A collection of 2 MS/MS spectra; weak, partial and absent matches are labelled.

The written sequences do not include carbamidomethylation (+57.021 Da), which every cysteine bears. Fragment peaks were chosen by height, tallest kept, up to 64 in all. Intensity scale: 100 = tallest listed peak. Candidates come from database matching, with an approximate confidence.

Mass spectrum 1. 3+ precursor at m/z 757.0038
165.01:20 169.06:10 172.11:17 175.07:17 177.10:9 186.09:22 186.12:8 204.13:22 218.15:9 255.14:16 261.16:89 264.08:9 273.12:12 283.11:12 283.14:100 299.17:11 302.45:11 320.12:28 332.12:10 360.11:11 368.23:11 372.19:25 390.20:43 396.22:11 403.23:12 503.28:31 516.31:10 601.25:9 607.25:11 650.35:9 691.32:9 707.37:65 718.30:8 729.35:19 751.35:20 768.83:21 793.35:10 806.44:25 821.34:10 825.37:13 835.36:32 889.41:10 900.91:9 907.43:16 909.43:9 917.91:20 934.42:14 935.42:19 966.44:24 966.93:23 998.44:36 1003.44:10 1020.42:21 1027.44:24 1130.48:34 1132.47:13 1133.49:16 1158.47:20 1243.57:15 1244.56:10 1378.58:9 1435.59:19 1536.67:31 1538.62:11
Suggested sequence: not identified

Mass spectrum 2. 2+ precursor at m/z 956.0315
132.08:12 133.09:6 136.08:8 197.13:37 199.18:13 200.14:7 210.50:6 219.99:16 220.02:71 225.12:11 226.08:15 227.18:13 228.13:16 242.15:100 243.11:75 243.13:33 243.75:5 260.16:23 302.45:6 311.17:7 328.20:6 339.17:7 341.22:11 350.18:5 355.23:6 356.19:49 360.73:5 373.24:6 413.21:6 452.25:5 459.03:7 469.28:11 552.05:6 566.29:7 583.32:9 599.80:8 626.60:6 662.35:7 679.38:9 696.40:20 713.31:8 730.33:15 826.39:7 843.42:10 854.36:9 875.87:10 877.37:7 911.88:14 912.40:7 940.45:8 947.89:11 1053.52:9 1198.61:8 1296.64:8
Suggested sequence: NQILNLTTDNANILLQI
ID confidence: 0.99
What each peak is: y_2-H2O+ at 242.15; b_2+ at 243.11; b_3+ at 356.19; y_2-NH3+ at 243.13; y_2+ at 260.16; b_6+ at 696.40; b_2-NH3+ at 226.08; b_4+ at 469.28; internal-ILN at 341.22; b_5+ at 583.32; b_6-NH3+ at 679.38; b_11+ at 1198.61; b_5-NH3+ at 566.29; b_3-NH3+ at 339.17; internal-NANI at 413.21; y_3-H2O+ at 355.23; y_3+ at 373.24; a_3+ at 328.20; b_4-NH3+ at 452.25

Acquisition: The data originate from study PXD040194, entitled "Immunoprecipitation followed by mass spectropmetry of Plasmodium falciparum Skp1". Sample source (organism): Plasmodium falciparum 3D7. The proteins underwent trypsin digestion. Spectra were acquired by HCD fragmentation; the instrument was Q Exactive HF.